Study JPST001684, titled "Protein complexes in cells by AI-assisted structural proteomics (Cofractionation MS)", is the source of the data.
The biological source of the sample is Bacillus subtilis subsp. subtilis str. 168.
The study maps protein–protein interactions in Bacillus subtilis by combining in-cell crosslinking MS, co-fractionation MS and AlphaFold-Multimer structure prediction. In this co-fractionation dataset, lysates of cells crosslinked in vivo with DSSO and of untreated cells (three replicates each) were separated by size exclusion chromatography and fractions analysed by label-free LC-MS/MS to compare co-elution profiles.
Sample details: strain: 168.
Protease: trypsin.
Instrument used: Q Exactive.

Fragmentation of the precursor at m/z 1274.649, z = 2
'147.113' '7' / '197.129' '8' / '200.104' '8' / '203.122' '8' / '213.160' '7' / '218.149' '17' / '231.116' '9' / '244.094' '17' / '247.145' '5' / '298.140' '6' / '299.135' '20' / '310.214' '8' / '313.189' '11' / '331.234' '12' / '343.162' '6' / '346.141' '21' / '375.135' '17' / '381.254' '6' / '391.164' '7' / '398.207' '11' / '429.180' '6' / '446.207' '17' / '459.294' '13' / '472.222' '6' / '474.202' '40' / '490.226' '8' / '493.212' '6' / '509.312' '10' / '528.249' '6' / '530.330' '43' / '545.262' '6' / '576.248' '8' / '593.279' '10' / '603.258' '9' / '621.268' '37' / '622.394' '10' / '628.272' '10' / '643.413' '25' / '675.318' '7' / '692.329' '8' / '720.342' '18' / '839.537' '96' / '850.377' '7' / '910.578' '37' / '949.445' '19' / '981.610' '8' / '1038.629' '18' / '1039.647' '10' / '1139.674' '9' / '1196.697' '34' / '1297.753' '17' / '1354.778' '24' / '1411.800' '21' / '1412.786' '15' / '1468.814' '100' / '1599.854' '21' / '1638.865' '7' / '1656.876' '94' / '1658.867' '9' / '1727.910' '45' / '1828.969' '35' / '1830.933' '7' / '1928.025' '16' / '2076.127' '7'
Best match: GADMVFVTAGMGGGTGTGAAPVIAQIAK
Posterior probability: 0.99
Modifications: none; Calculated mass: 2547.2825 Da; Explained intensity: 85%; From protein: Cell division protein FtsZ (ftsZ, P17865); Protein positions: 95-122; Organism: Bacillus subtilis; Measured neutral mass: 2547.283 Da
Explained peaks:
y1	147.113
PV internal	197.129
AQ internal	200.104
MV-CO internal	203.122
VI internal	213.160
y2	218.149
MV internal	231.116
b3	244.094
VF internal	247.145
PVI internal	310.214
IAQ internal	313.189
y3	331.234
DMV internal	346.141
b4	375.135
a5	446.207
y4	459.294
b5	474.202
DMVF internal	493.212
PVIAQ internal	509.312
y5	530.330
a6	593.279
b6-H2O	603.258
b6	621.268
PVIAQI internal	622.394
y6	643.413
b7	720.342
y8	839.537
y9	910.578
b10	949.445
y10	981.610
y11	1038.629
y12	1139.674
y13	1196.697
y14	1297.753
y15	1354.778
y16	1411.800
y17	1468.814
y18	1599.854
y19-H2O	1638.865
y19	1656.876
y20	1727.910
y21	1828.969
y22	1928.025